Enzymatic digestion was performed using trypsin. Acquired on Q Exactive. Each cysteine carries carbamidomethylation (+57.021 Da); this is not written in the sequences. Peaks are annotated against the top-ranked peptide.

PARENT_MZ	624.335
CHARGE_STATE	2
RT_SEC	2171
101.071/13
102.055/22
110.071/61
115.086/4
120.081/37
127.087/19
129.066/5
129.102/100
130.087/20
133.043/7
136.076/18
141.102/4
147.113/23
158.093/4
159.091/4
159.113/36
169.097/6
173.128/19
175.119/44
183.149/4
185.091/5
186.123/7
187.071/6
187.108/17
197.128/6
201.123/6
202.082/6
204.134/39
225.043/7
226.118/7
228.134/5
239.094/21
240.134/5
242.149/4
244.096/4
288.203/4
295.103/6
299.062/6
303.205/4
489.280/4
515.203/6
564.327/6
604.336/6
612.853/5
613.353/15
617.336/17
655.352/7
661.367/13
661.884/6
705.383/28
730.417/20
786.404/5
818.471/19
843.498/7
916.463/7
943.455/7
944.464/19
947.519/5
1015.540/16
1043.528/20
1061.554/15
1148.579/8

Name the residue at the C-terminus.
Residue: arginine (R).

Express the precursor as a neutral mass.
It is 1246.655 Da, since (m/z − 1.00728) × 2 gives that value.

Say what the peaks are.
- y1 +R, 175.119
- y2 +I, 288.203
- y5 +TNT, 604.336
- y6 +T, 705.383
- y7 +L, 818.471
- y8 +E, 947.519
- y10 +GG, 1061.554
- y11 +S, 1148.579
- b2 +VS, 187.108
- y1-NH3, 158.093
- y10-H2O, 1043.528
- b2-H2O, 169.097
- b3-H2O, 226.118
- a2, 159.113
- internal SGG, 202.082
- immonium E, 102.055

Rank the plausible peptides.
VSGGELTTNTIR - 0.99